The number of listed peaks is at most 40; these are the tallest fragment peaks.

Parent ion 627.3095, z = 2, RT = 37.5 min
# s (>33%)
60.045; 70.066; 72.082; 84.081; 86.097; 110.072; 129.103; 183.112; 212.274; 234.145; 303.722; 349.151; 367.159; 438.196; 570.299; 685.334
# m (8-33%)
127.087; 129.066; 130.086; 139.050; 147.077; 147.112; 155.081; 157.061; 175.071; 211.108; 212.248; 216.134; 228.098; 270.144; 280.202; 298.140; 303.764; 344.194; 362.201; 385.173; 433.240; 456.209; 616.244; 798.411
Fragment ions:
y1 147.112
y2 234.145
y3 362.201
y4 433.240
y5 570.299
y7 798.411
b2 211.108
b3 298.140
b4 385.173
b5 456.209
y1-H2O 129.103
y1-NH3 130.086
y2-H2O 216.134
y3-H2O 344.194
b4-H2O 367.159
b5-H2O 438.196
a2 183.112
a3 270.144
int(SS-CO) 147.077
int(SS-H2O) 157.061
int(SS) 175.071
imm. S 60.045
imm. V 72.082
imm. K-NH3 84.081
imm. L/I 86.097
imm. H 110.072
Candidate: [-17.0265]-QVSSAIDHAQSK
Conf.: near certain
Calculated monoisotopic mass: 1252.6048 Da; Measured neutral mass: 1252.604 Da; Stretches of unproven order: Q1-V2, I6-D7

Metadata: The sample was sourced from Fructobacillus tropaeoli. Proteins were cut into peptides with trypsin. The peptide ions were fragmented by HCD; the mass spectrometer was Q Exactive HF.